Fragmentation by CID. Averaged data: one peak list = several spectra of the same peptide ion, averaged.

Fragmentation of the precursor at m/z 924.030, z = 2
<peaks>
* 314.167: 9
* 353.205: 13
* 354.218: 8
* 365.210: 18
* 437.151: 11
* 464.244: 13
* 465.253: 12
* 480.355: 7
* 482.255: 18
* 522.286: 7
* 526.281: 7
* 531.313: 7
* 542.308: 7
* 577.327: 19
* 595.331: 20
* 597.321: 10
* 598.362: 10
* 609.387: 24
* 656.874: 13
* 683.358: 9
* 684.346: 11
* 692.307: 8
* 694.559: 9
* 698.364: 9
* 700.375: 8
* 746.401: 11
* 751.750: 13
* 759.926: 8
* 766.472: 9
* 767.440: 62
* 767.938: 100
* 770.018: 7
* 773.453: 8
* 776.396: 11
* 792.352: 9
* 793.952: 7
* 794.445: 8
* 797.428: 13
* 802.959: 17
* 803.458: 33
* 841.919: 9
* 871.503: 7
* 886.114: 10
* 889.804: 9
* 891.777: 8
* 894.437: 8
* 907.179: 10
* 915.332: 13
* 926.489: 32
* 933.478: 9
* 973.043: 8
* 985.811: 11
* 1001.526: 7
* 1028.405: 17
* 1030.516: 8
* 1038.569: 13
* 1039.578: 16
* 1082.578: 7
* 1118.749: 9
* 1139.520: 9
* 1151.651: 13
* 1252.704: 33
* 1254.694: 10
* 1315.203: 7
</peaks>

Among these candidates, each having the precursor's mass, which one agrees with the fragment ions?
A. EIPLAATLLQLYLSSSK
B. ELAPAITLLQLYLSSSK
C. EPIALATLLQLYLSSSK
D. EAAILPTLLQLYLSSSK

B, which is ELAPAITLLQLYLSSSK.

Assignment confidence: 99%
Fragment ions: y6+ at 684.346; y7+ at 797.428; y9+ at 1038.569; y10+ at 1151.651; y11+ at 1252.704; y14++ at 767.440; y15++ at 802.959; b3+ at 314.167; b5+ at 482.255; b6+ at 595.331; y15-H2O++ at 793.952; y15-NH3++ at 794.445; b5-H2O+ at 464.244; b6-H2O+ at 577.327; int. PAITLL at 609.387; y14++ M+1 at 767.938; y15++ M+1 at 803.458; y9+ M+1 at 1039.578